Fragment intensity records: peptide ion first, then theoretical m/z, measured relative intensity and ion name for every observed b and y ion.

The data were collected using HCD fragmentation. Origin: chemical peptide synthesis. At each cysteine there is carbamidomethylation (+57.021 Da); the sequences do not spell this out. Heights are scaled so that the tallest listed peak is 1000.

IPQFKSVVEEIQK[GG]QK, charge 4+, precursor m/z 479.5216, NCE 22
147.113 = 30 y1
211.144 = 30 b2
259.158 = 10 y3(2+)
275.171 = 60 y2
323.188 = 40 y4(2+)
379.730 = 50 y5(2+)
400.737 = 10 b7(2+)
444.251 = 10 y6(2+)
450.271 = 20 b8(2+)
486.271 = 10 b4
508.772 = 20 y7(2+)
514.792 = 50 b9(2+)
517.309 = 260 y3
547.638 = 50 b13(3+)
558.306 = 40 y8(2+)
568.981 = 40 y13(3+)
579.314 = 400 b10(2+)
590.325 = 30 b14(3+)
601.332 = 1000 y14(3+)
614.366 = 10 b5
635.856 = 100 b11(2+)
645.368 = 200 y4
699.885 = 30 b12(2+)
758.452 = 20 y5
788.938 = 20 y12(2+)
1157.620 = 20 b10

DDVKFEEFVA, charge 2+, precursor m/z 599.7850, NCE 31
189.123 = 430 y2
231.061 = 90 b2
330.130 = 70 b3
432.193 = 60 b7(2+)
458.225 = 60 b4
505.727 = 20 b8(2+)
605.293 = 160 b5
734.336 = 190 b6
863.378 = 1000 b7
869.440 = 40 y7
1010.447 = 770 b8
1109.515 = 10 b9

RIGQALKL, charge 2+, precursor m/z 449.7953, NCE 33
132.102 = 30 y1
228.140 = 30 b4(2+)
260.197 = 270 y2
263.658 = 20 b5(2+)
270.192 = 10 b2
327.214 = 20 b3
373.281 = 20 y3
455.272 = 230 b4
526.310 = 740 b5
639.394 = 1000 b6
767.489 = 100 b7

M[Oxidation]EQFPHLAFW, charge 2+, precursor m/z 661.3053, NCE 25
205.097 = 1000 y1
277.085 = 500 b2
352.166 = 930 y2
393.666 = 70 b6(2+)
405.144 = 620 b3
423.203 = 70 y3
450.208 = 150 b7(2+)
485.726 = 730 b8(2+)
523.266 = 50 y8(2+)
536.287 = 70 y4
552.212 = 290 b4
559.260 = 530 b9(2+)
649.265 = 30 b5
673.346 = 180 y5
770.398 = 900 y6
786.324 = 160 b6
899.408 = 200 b7
917.467 = 650 y7
970.445 = 990 b8
1045.525 = 410 y8
1117.514 = 810 b9
1174.568 = 120 y9

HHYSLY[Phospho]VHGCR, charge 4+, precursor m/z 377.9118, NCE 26
138.066 = 180 b2(2+)
175.119 = 180 y1
219.598 = 80 b3(2+)
263.114 = 280 b4(2+)
265.119 = 280 y4(2+)
275.125 = 1000 b2
314.653 = 100 y5(2+)
328.809 = 60 y7(3+)
335.150 = 90 y2
357.820 = 180 y8(3+)
373.159 = 20 b8(3+)
392.171 = 850 y3
412.174 = 30 y9(3+)
436.168 = 880 y6(2+)
438.188 = 100 b3
441.171 = 20 b6(2+)
445.509 = 30 b10(3+)
457.860 = 20 y10(3+)
492.710 = 650 y7(2+)
525.220 = 140 b4
529.230 = 470 y4
536.226 = 440 y8(2+)
628.298 = 280 y5
638.305 = 30 b5
871.328 = 230 y6

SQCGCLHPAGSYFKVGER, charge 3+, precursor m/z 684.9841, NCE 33
175.119 = 130 y1
216.098 = 370 b2
294.677 = 20 y5(2+)
361.183 = 100 y3
376.129 = 60 b3
433.150 = 20 b4
460.251 = 150 y4
557.288 = 30 y10(2+)
588.346 = 120 y5
605.814 = 310 y11(2+)
674.344 = 90 y12(2+)
730.886 = 50 y13(2+)
735.415 = 100 y6
810.901 = 40 y14(2+)
839.412 = 230 y15(2+)
843.324 = 30 b7
898.478 = 80 y7
919.427 = 600 y16(2+)
1042.532 = 160 y9
1113.569 = 110 y10
1210.621 = 1000 y11
1347.680 = 50 y12